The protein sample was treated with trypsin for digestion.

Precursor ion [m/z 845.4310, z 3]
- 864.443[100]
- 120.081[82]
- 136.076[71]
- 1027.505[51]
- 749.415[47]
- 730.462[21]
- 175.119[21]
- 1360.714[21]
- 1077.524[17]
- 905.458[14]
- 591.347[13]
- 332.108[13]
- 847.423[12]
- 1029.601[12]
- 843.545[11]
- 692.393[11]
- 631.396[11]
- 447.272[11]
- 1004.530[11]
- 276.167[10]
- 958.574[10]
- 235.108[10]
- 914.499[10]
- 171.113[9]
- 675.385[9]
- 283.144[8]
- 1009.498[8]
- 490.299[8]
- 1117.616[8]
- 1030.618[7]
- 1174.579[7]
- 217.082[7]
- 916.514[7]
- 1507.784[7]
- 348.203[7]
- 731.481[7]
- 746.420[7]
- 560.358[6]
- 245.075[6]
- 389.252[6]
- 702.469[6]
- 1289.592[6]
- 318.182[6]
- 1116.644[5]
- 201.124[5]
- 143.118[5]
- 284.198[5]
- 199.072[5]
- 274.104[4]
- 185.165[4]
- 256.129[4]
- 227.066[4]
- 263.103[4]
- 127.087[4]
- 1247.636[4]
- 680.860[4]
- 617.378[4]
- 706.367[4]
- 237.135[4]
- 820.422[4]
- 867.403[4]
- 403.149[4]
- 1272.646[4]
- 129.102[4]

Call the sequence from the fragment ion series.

Taking the precursor at m/z 845.4310 with its charge of 3+, we get a neutral mass of 2533.271 Da.

From a start of water plus a proton (19.018), the y ions read from the C-terminal end:
y1 175.119: +156.101 = R
y2 276.167: +101.048 = T
y3 389.252: +113.085 = L/I
y4 490.299: +101.047 = T
y5 591.347: +101.048 = T
y6 692.393: +101.046 = T
y7 749.415: +57.022 = G
y8 864.443: +115.028 = perhaps D
y9 1027.505: +163.062 = Y
y10 1174.579: +147.074 = F
y11 1289.592: +115.013 = D
Last y -> MH+ (whole peptide): 1244.69 = an unresolved gap

Reading the b ions from the N-terminus, with a proton (1.007) as the start:
b2 171.113: +170.106 = a gap (could be A + V, or G + L/I, in either order)
b3 284.198: +113.085 = L/I
b ion 631.396: +347.198 = an unresolved gap
b ion 730.462: +99.066 = V
b ion 843.545: +113.083 = L/I
b ion 958.574: +115.029 = D
b ion 1029.601: +71.027 = A
b ion 1116.644: +87.043 = S
b ion 1360.714: +244.070 = a gap (could be D + E, or M(+15.99) + P, in either order)
b ion 1507.784: +147.070 = F

Given the precursor mass, the b ion at 1116.644 and the y ion at 1289.592 break bonds that are 129.05 apart: E

That gives {170.106}L{347.198}VLDASEDFY{115.028}GTTTLTR; these steps do not settle the rest. L stands for leucine or isoleucine, which have the same mass.

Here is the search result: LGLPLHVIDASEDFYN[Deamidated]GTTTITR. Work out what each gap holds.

170.106: LG, 170.106 by calculation
347.198: PLH, 347.196 by calculation
115.028: N[Deamidated], 115.027 by calculation
Calculated mass 2533.270 Da; observed 2533.271 Da.

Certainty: 0.99
Annotated peaks:
ion	m/z
F immonium	120.081
Y immonium	136.076
a2	143.118
b2	171.113
y1	175.119
int SE-H2O	199.072
int SE	217.082
int ED-H2O	227.066
int DF-CO	235.108
int HV	237.135
int ED	245.075
int DF	263.103
int DAS	274.104
y2	276.167
b3	284.198
int SED	332.108
int PLH	348.203
y3	389.252
int DASE	403.149
int PLHV	447.272
y4	490.299
int PLHVI	560.358
y5	591.347
b6	631.396
int PLHVID	675.385
b13(2+)	680.860
y6	692.393
a7	702.469
b7	730.462
y7	749.415
b8	843.545
y8-NH3	847.423
y8	864.443
b9	958.574
y9-H2O	1009.498
y9	1027.505
b10	1029.601
y19(2+)	1077.524
b11	1116.644
y10	1174.579
y11	1289.592
b13	1360.714
b14	1507.784